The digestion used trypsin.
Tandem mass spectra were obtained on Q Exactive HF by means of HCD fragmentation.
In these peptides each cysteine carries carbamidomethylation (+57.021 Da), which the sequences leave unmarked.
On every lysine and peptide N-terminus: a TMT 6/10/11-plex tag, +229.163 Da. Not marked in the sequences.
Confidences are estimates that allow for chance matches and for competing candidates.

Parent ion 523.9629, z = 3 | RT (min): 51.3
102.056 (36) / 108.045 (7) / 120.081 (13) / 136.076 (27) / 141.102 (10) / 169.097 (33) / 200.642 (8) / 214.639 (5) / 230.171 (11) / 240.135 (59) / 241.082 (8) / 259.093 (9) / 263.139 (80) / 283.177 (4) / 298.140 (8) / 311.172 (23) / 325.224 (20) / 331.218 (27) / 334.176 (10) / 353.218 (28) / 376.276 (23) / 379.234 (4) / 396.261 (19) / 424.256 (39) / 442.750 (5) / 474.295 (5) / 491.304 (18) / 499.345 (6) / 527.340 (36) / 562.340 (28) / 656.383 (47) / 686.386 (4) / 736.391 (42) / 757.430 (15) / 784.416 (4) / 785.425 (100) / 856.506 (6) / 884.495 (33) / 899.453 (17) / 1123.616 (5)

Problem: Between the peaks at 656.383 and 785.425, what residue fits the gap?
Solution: A difference of 129.042 is observed; it matches glutamate (E), residue mass 129.043.

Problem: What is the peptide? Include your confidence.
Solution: TPVEEVPAAIAPF
Reliability: confident, 99%
Runners-up: n/a

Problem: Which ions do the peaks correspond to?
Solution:
  785.425 b5
  263.139 y2
  240.135 internal PAA
  656.383 b4
  424.256 internal PAAIA
  102.056 E immonium
  527.340 b3
  884.495 b6
  169.097 internal PA
  353.218 internal PAAI
  331.218 b1
  757.430 a5
  120.081 F immonium
  230.171 tag ion
  141.102 internal PA-CO
  334.176 y3
  259.093 internal EE
  241.082 internal EE-H2O
  499.345 a3
  1123.616 b9
  686.386 y7

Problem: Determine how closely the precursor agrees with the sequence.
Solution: Referenced to the computed m/z of 523.9624, the error is +1.0 ppm.